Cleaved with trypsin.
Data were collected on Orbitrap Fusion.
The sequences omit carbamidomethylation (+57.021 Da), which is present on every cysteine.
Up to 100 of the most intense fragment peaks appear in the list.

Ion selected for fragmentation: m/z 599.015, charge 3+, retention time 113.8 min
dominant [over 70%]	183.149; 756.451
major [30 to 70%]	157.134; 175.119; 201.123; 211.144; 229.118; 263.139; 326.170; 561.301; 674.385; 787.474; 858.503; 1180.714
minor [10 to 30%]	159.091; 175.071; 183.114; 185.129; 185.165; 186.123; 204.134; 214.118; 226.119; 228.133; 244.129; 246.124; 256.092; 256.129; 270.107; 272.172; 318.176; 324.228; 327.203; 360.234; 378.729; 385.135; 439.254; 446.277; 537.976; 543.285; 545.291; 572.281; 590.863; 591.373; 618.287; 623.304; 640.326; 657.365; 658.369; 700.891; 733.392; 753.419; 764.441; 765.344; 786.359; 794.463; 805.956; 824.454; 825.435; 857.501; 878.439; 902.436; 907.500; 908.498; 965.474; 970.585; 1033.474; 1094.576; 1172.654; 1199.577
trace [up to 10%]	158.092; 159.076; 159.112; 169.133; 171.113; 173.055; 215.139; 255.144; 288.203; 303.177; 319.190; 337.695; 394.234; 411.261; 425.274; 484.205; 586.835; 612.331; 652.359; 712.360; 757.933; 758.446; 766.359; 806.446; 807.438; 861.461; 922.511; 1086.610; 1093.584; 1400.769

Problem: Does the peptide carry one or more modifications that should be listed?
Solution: None.

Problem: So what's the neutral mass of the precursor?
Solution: With 1.00728 as the proton mass, (m/z − 1.00728) × 3 = 1794.023 Da.

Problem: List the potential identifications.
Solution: ALPIDLSNLALLDKNGK
Certainty: near certain
Other possibilities: none

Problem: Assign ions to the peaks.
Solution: 157.134 -> a2 | 326.170 -> internal PID | 858.503 -> y8 | 674.385 -> y6 | 787.474 -> y7 | 561.301 -> y5 | 700.891 -> y13(2+) | 640.326 -> internal PIDLSN | 185.129 -> b2 | 446.277 -> y4 | 318.176 -> y3 | 186.123 -> y2-18 | 439.254 -> internal LPID | 543.285 -> y5-18 | 824.454 -> b8 | 805.956 -> y15(2+) | 324.228 -> internal LPI | 1172.654 -> y11 | 657.365 -> y6-17 | 204.134 -> y2 | 337.695 -> y6(2+) | 394.234 -> y7(2+) | 807.438 -> b8-17 | 1400.769 -> y13 | 806.446 -> b8-18 | 586.835 -> y11(2+)

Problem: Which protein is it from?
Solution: Large ribosomal subunit protein uL24 (rplX, Q5LW47, Ruegeria pomeroyi), residues 61 to 77.

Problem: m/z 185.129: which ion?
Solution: The signal at m/z 185.129 corresponds to b2, namely the first 2 residues (AL), charge 1+.